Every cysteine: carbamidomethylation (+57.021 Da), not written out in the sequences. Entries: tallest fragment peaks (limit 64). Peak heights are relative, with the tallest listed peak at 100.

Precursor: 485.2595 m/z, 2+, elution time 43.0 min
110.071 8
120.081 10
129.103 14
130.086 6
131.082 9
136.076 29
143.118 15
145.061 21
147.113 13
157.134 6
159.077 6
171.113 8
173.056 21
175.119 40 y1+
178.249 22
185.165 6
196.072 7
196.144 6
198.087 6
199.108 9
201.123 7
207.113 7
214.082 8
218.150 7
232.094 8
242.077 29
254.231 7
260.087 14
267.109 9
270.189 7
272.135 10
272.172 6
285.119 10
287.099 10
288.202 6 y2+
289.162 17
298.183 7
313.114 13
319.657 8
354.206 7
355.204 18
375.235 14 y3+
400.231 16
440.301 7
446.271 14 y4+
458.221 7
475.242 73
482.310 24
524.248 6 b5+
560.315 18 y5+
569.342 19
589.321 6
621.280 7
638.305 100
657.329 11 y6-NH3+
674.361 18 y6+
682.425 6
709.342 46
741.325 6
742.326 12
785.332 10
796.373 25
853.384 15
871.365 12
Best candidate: (pyro)-QALNNASLR (prob. 0.90)
Modified residues: cyclisation to pyroglutamate on the N-terminus | Chemical formula: C40H68N14O14 | Calculated mass: 968.5039 Da | Mass error: +0.5 ppm | Backbone bonds with an ion: 6 of 8 | Precursor neutral mass: 968.504 Da | Order not fixed by the main ion series: Q1-L3
Probable co-eluting peptide: DGSAYWNR [z=2] - b2+ 173.056, b3+ 260.087, y2+ 289.162, y3+ 475.242, y4+ 638.305, y5+ 709.342, y6+ 796.373

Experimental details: Taxonomy: Moorella thermoacetica ATCC 39073. Sample conditions: strain: ATCC 39073. The enzyme used for digestion was trypsin. MS2 spectra: HCD, acquired on Orbitrap Fusion Lumos.